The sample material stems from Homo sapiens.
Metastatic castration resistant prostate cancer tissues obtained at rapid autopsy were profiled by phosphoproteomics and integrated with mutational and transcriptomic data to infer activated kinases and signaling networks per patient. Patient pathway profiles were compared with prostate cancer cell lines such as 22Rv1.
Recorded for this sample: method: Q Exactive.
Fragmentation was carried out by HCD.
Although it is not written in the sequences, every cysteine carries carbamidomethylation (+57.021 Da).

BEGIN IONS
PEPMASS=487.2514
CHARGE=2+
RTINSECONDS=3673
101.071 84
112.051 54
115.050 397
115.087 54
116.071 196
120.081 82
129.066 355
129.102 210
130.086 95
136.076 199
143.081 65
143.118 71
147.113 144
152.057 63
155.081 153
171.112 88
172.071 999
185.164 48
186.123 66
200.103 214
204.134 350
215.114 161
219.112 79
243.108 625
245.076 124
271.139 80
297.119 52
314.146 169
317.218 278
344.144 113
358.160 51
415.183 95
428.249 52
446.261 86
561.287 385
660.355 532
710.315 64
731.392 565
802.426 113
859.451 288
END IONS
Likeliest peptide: [Carbamyl]-AGAAVDELGK
Certainty: almost certain, 99%
Mods: carbamylation on the N-terminus
Precursor mass error: +0.6 ppm
Taxon: Homo sapiens
Stretches of unproven order: none
Fragment assignments:
* 147.113 = y1
* 204.134 = y2
* 317.218 = y3
* 446.261 = y4
* 561.287 = y5
* 660.355 = y6
* 731.392 = y7
* 802.426 = y8
* 859.451 = y9
* 115.050 = b1
* 172.071 = b2
* 243.108 = b3
* 314.146 = b4
* 129.102 = y1-H2O
* 130.086 = y1-NH3
* 186.123 = y2-H2O
* 428.249 = y4-H2O
* 215.114 = a3
* 101.071 = internal-GA-CO
* 115.087 = internal-AA-CO
* 129.066 = internal-GA
* 143.081 = internal-AA
* 143.118 = internal-AV-CO
* 171.112 = internal-AV
* 200.103 = internal-GAA
* 245.076 = internal-DE
* 344.144 = internal-VDE
* 358.160 = internal-DEL
* 415.183 = internal-AVDE